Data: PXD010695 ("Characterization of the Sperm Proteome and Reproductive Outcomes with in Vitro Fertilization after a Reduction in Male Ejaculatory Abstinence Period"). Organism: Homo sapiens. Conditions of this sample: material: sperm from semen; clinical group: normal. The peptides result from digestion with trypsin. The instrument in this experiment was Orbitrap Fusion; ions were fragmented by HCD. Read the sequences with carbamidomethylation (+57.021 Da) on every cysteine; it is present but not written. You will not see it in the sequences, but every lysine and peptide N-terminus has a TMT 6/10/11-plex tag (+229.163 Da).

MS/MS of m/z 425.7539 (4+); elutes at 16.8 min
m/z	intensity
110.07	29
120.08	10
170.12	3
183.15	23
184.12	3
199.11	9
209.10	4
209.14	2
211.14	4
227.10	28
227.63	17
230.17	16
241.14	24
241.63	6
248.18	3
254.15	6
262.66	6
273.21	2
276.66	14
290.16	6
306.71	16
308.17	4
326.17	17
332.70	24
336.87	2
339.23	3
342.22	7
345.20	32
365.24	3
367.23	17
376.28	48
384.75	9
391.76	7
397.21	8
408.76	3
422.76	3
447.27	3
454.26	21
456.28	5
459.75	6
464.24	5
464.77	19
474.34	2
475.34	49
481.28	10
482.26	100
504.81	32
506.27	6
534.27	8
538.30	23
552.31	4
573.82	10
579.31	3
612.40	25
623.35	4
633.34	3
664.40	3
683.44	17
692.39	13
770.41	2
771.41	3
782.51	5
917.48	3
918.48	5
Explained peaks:
376.28  y1
475.34  y2
612.40  y3
306.71  y3^2
683.44  y4
342.22  y4^2
782.51  y5
391.76  y5^2
456.28  y6^2
504.81  y7^2
336.87  y7^3
345.20  b1
482.26  b2
241.63  b2^2
579.31  b3
290.16  b3^2
692.39  b4
459.75  b6^2
447.27  y6-18^2
464.24  b2-18
454.26  a2
664.40  a4
183.15  int(PL-28)
199.11  int(PE-28)
209.10  int(AH)
211.14  int(PL)
227.10  int(PE)
308.17  int(VAH)
326.17  int(PEV)
397.21  int(PEVA)
534.27  int(PEVAH)
633.34  int(PEVAHV)
110.07  Imm-H
230.17  intact tag
Shortlist:
  DHPLPEVAHVK (prob. 99%)
Modified residues: only the fixed ones | Theoretical neutral mass: 1698.9823 Da | Precursor mass error: +2.5 ppm | Taxon: Homo sapiens | Observed mass: 1698.986 Da